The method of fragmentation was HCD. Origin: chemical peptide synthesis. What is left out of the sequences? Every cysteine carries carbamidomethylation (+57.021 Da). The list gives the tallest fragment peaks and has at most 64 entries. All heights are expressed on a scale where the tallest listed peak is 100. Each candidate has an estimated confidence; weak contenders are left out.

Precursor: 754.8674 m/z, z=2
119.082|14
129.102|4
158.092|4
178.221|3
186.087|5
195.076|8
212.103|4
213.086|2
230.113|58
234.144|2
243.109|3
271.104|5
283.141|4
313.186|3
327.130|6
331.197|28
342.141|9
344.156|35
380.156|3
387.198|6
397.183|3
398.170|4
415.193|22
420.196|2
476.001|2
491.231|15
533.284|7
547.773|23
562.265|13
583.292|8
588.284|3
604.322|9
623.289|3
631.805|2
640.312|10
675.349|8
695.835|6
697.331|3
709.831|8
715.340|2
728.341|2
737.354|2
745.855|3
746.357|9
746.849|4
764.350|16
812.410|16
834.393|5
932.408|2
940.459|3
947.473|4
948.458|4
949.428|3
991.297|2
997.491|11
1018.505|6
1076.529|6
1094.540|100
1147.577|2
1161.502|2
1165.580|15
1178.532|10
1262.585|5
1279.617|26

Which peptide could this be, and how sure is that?
TQNAPGQHLACPSK (very high)

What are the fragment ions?
129.10 = y1-H2O, 158.09 = int NA-CO, 186.09 = int NA, 212.10 = b2-H2O, 213.09 = b2-NH3, 230.11 = b2, 234.14 = y2, 243.11 = int QN, 283.14 = int NAP, 313.19 = y3-H2O, 327.13 = b3-NH3, 331.20 = y3, 344.16 = b3, 387.20 = a4, 397.18 = b4-H2O, 398.17 = b4-NH3, 415.19 = b4, 420.20 = int PGQH, 491.23 = y4, 533.28 = int PGQHL, 547.77 = y10^2, 562.27 = y5, 583.29 = y11^2, 604.32 = int PGQHLA, 631.81 = y12-NH3^2, 640.31 = y12^2, 675.35 = y6, 695.84 = y13-NH3^2, 697.33 = b7, 745.86 = precursor-H2O^2, 746.36 = precursor-NH3^2, 812.41 = y7, 834.39 = b8, 940.46 = y8, 947.47 = b9, 997.49 = y9, 1018.51 = b10, 1076.53 = y10-H2O, 1094.54 = y10, 1147.58 = y11-H2O, 1161.50 = b11-NH3, 1165.58 = y11, 1178.53 = b11, 1262.59 = y12-NH3, 1279.62 = y12

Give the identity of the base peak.
The ion y10 gives the peak at m/z 1094.540; it corresponds to the last 10 residues (PGQHLACPSK), charge 1+.

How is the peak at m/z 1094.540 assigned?
m/z 1094.540 represents y10, namely the last 10 residues (PGQHLACPSK), charge 1+.

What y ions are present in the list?
y2, y3, y4, y5, y6, y7, y8, y9, y10, y11 and y12.

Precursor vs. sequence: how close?
The deviation from the calculated m/z of 754.8674 is +0.1 ppm.